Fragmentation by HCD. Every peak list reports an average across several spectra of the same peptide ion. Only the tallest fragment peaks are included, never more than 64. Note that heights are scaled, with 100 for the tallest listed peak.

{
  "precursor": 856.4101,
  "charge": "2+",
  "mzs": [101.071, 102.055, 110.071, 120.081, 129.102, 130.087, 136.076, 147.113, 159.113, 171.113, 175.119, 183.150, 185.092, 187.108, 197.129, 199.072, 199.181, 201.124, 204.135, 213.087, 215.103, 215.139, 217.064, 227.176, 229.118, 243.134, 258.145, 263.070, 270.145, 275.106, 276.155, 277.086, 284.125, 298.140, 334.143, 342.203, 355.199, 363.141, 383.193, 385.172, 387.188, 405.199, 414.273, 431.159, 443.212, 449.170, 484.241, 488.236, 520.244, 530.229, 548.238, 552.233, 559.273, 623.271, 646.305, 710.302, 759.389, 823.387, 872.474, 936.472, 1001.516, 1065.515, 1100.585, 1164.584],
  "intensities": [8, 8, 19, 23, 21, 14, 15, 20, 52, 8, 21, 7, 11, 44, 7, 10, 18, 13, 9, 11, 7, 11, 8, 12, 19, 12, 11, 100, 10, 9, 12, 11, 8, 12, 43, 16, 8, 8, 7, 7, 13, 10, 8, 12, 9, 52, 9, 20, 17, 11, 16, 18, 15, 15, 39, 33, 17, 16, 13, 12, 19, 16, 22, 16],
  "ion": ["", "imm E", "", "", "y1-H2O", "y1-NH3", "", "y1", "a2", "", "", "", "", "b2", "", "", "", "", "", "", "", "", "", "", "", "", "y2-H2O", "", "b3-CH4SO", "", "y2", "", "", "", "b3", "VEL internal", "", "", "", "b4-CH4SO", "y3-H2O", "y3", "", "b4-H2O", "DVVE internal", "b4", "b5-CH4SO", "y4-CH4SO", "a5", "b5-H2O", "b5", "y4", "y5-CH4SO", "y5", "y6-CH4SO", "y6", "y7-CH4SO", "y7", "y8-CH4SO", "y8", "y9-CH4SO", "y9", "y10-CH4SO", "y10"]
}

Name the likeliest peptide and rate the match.
- SVM(+15.99)DVVELISAM(+15.99)EEK | 99%

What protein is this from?
Large ribosomal subunit protein bL12 (rplL, P0A7K2), residues 16 to 30.